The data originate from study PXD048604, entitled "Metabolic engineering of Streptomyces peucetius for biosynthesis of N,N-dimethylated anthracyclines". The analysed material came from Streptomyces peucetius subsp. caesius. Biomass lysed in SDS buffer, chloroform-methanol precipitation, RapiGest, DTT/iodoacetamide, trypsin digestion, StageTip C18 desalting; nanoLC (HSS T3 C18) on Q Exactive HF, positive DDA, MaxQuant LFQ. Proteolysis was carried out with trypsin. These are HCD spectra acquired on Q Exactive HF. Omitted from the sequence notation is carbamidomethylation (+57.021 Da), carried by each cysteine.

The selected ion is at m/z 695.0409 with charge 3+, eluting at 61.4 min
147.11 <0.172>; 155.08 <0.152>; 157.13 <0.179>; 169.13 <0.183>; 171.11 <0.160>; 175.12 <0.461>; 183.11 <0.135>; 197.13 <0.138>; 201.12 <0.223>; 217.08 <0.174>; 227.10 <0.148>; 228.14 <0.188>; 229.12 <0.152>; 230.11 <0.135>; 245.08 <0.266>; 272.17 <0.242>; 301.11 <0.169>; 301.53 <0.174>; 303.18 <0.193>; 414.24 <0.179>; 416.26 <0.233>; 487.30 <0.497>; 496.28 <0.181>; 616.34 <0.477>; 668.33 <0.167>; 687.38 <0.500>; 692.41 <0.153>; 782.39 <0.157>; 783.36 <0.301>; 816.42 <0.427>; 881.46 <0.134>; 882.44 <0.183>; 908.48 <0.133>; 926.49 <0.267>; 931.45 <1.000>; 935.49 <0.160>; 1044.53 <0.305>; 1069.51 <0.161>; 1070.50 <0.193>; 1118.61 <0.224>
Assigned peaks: 931.45 y8, 687.38 y6, 487.30 y4, 616.34 y5, 175.12 y1, 816.42 y7, 1044.53 y9, 926.49 b9, 245.08 DE internal, 416.26 y3, 201.12 ID-28 internal, 303.18 y2, 157.13 a2, 414.24 b4, 217.08 DE-28 internal, 301.11 DQG internal, 171.11 GL internal, 229.12 ID internal, 230.11 TQ internal, 908.48 b9-18
Potential peptides:
1. IATQLVDQGLIDEAEALQR: 0.99
Formula: C89H151N25O32
Error: +2.5 ppm
Intensity explained: 63%
Bonds covered: 11 of 18
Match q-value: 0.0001
Measured neutral mass: 2082.101 Da
Residues whose order the peaks leave open: I1-Q4, L5-G9